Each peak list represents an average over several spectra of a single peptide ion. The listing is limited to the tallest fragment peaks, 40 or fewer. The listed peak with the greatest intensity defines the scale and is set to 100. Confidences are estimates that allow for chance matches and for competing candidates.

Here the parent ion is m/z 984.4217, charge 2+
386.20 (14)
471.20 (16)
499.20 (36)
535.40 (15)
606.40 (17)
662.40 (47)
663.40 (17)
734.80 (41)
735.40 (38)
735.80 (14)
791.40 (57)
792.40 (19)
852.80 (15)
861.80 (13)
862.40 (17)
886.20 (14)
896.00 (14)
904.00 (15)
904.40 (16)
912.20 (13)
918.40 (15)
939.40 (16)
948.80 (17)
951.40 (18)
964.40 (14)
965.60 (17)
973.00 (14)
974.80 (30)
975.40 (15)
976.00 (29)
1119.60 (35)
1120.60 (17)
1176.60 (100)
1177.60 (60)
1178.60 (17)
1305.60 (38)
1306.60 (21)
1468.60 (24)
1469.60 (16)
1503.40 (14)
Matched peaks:
535.40: y(5)+
606.40: y(6)+ +A
735.40: y(7)+ +E
965.60: y(9)+ +DD
1119.60: y(11)+ +PG
1176.60: y(12)+ +G
1305.60: y(13)+ +E
1468.60: y(14)+ +Y
734.80: y(14)++
904.40: y(17)++ +ELP
792.40: b(6)+
386.20: b(3)-NH3+
918.40: a(8)+
975.40: parent-H2O++
1120.60: y(11)+ 13C
1177.60: y(12)+ 13C
1306.60: y(13)+ 13C
1469.60: y(14)+ 13C
Interpretation: C[+57.0215]ELPYEGPGDDEAAM[+15.9949]GIK (near certain)
Modified residues: carbamidomethylation on C1 and oxidation on M15 | Chemical formula: C82H126N20O32S2 | Bond coverage: 9 of 17

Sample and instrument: Species of origin: Danio rerio. Precursors were fragmented using CID. Fragments were measured at unit resolution, so match them within 0.5 m/z.